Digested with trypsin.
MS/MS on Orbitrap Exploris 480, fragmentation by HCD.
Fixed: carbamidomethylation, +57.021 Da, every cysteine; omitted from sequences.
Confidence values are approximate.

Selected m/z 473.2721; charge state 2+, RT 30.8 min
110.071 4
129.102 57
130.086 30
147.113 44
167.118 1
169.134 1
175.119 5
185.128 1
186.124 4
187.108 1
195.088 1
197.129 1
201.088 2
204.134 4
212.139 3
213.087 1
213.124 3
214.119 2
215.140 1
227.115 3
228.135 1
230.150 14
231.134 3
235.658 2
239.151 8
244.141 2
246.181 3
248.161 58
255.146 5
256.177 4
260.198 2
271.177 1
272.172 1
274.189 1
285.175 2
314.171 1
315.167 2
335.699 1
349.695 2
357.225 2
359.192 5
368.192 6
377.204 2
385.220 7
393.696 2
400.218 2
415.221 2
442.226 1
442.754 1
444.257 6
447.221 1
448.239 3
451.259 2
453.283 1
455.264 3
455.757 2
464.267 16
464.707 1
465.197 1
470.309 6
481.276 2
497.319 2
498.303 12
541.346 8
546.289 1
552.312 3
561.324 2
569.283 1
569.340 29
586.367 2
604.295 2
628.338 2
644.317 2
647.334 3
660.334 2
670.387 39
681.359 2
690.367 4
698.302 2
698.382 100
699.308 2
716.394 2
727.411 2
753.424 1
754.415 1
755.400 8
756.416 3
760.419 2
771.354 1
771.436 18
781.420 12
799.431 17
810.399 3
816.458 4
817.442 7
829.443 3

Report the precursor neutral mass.
The value is 944.530 Da, the product of (m/z − 1.00728) and 2.

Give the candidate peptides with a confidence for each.
VREIAETK (0.99)

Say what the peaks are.
y1-H2O: 129.102
y1-NH3: 130.086
y1: 147.113
int IA: 185.128
int AE: 201.088
y2-H2O: 230.150
y2-NH3: 231.134
b2-NH3: 239.151
y2: 248.161
b2: 256.177
b5++: 285.175
int EIA: 314.171
b6++: 349.695
a3: 357.225
y3-H2O: 359.192
b3-NH3: 368.192
y3: 377.204
b3: 385.220
b7++: 400.218
y7-NH3++: 415.221
y4: 448.239
precursor-H2O++: 464.267
a4: 470.309
b4-NH3: 481.276
b4: 498.303
a5: 541.346
b5-NH3: 552.312
y5: 561.324
b5: 569.340
a6: 670.387
b6-NH3: 681.359
y6: 690.367
b6: 698.382
a7: 771.436
b7-H2O: 781.420
b7: 799.431
y7-NH3: 829.443

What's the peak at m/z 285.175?
m/z 285.175 is due to b5++, that is, the first 5 residues (VREIA), charge 2+.

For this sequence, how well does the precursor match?
The mass error is +0.6 ppm, as the calculated m/z is 473.2718.

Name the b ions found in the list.
b2, b3, b4, b5, b6 and b7.

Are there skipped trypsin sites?
1, located after R2.